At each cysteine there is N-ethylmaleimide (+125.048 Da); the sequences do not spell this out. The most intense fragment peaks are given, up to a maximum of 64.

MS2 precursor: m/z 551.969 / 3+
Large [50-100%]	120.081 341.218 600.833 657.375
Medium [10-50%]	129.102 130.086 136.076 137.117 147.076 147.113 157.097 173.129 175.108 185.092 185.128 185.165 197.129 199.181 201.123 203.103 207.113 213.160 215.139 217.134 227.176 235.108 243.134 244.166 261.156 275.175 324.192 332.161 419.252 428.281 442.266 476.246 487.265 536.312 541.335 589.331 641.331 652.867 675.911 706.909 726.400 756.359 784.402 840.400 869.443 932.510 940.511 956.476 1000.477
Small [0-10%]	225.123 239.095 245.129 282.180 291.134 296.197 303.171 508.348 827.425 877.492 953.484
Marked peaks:
m/z 147.113: y1 +K
m/z 244.166: y2 +P
m/z 341.218: y3 +P
m/z 442.266: y4 +T
m/z 541.335: y5 +V
m/z 932.510: y8 +DYI
m/z 652.867: y11^2 +PFK
m/z 726.400: y12^2 +F
m/z 203.103: b2 +TT
m/z 1000.477: b8
m/z 129.102: y1-18
m/z 130.086: y1-17
m/z 324.192: y3-17
m/z 185.092: b2-18
m/z 332.161: b3-18
m/z 175.108: a2
m/z 120.081: immonium F
m/z 136.076: immonium Y
Candidate sequences:
1. TTFPFKDYIVTPPK (99%)
Modified residues: none
Molecular formula: C81H120N16O21
Matched intensity: 39%
Bonds covered: 9 of 13
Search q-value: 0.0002
Residues whose order the peaks leave open: P4-K6, D7-Y8

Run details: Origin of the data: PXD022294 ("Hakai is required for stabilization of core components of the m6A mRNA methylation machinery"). Sample: Drosophila melanogaster. Sample details: strain: S2R+; material: cells; silac mix: Hakai knockdown (heavy) vs lacZ control knockdown (light), forward. The proteins had been digested by trypsin. Mass spectrometer Q Exactive Plus, fragmentation HCD.